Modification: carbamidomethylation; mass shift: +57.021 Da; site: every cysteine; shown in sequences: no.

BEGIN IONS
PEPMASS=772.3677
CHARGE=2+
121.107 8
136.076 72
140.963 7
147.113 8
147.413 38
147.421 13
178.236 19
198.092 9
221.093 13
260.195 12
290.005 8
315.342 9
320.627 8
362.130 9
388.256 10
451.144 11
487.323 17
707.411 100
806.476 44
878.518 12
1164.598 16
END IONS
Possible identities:
* ESYGDDAVGYVQLK 0.99
Molecular formula: C68H102N16O25
Mass error: +0.4 ppm
Share of listed intensity explained: 70%
Bond coverage: 7 of 13
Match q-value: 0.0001
Order not shown by the fragments: E1-Y3, G4-A7, G9-Y10
Ions assigned:
immonium Y 136.076
y1 147.113
internal YG 221.093
y2 260.195
b3-H2O 362.130
y3 388.256
internal YGDD 451.144
y4 487.323
y6 707.411
y7 806.476
y11 1164.598

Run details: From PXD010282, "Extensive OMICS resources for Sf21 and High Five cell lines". Species listed for the study: Spodoptera frugiperda and Trichoplusia ni. The proteins were cleaved with trypsin. The peak lists were processed by MaxQuant, which moves fragments of known charge to their 1+ m/z.